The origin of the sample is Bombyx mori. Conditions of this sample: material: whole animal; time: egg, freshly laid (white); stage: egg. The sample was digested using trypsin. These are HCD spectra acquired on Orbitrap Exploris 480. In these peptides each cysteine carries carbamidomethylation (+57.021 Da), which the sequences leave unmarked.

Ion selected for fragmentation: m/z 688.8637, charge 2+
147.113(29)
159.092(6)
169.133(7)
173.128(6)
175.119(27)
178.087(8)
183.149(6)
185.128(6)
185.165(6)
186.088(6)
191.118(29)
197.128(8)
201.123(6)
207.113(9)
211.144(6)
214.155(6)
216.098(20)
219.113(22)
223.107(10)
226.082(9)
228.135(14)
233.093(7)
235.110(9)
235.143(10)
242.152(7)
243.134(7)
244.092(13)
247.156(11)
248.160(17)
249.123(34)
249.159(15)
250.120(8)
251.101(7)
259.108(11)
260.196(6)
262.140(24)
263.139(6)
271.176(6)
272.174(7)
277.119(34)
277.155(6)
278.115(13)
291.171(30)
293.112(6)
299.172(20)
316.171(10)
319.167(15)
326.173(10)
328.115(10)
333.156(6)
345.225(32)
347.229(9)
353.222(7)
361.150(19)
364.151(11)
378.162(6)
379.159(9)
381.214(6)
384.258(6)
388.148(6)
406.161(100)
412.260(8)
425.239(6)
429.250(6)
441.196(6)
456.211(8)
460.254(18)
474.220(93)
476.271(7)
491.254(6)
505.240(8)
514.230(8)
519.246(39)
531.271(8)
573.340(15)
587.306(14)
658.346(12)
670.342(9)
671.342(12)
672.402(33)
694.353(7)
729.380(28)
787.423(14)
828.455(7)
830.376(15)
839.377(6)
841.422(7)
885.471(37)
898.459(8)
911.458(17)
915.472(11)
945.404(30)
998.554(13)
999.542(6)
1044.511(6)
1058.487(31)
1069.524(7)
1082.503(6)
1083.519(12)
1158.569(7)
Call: YSQLGVAALPDDK
Match probability: 0.90
PTMs: none
Formula: C61H97N15O21
Calculated monoisotopic mass: 1375.6983 Da
Backbone bonds with an ion: 10 of 12
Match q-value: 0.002
Source protein: Angiotensin-converting enzyme (BmAcer, Q9NDS8)
Taxon: Bombyx mori
Labelled peaks:
y4 474.220
y9 885.471
y1 147.113
y7 729.380
y2 262.140
internal-QLG 299.172
b3-H2O 361.150
y5 587.306
internal-GVA 228.135
y10 998.554
y6 658.346
internal-LPD 326.173
internal-PDD 328.115
a2 223.107
b3 379.159
y4-H2O 456.211
internal-VAA 242.152
b2 251.101
internal-AALP 353.222
y8 828.455
b2-H2O 233.093
internal-LPDD 441.196